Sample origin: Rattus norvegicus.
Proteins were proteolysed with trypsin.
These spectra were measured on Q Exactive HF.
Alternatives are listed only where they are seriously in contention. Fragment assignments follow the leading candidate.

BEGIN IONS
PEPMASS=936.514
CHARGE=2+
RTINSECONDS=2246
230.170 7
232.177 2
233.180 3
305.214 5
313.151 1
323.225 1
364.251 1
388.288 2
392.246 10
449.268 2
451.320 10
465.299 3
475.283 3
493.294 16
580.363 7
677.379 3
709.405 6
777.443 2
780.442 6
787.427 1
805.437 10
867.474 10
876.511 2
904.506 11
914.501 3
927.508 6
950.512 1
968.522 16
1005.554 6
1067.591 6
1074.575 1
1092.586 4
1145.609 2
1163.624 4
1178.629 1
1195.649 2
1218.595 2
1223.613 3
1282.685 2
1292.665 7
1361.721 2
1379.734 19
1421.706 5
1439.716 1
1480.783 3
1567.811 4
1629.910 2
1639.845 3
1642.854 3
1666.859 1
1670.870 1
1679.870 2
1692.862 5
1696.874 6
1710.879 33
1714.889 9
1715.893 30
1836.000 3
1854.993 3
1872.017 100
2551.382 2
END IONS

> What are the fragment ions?
- precursor, 1872.017
- y_10, 1379.734
- b_2, 493.294
- y_6, 968.522
- b_6, 904.506
- b_5, 805.437
- b_1, 392.246
- y_5, 867.474
- y_1, 451.320
- y_2, 580.363
- b_10, 1292.665
- y_7, 1067.591
- y_4, 780.442
- precursor-H2O^2+, 927.508
- y_3, 709.405
- b_7, 1005.554
- b_11, 1421.706
- tag ion, 305.214
- b_8, 1092.586
- b_9, 1163.624
- a_2, 465.299
- y_11, 1480.783
- b_4, 677.379
- b_2-H2O, 475.283
- a_5, 777.443
- y_8, 1195.649
- y_9, 1282.685
- y_10-H2O, 1361.721
- b_9-H2O, 1145.609
- a_6, 876.511
- y_8-NH3, 1178.629
- b_5-H2O, 787.427
- b_8-H2O, 1074.575
- y_6-H2O, 950.512
- internal PSQ, 313.151
- a_1, 364.251

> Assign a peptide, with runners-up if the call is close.
(+304.21)-STPSQVTSAEEK(+304.21)
Match confidence: very strong, 99%

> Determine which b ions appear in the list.
b1, b2, b4, b5, b6, b7, b8, b9, b10 and b11.

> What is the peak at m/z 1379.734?
The peak at m/z 1379.734 is the ion y_10, which here means the last 10 residues (PSQVTSAEEK), charge 1+.

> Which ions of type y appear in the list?
y1, y2, y3, y4, y5, y6, y7, y8, y9, y10 and y11.

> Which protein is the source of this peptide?
Microtubule-associated protein 1A (Map1a, P34926), residues 2620 to 2631 (shared; other genes: 1).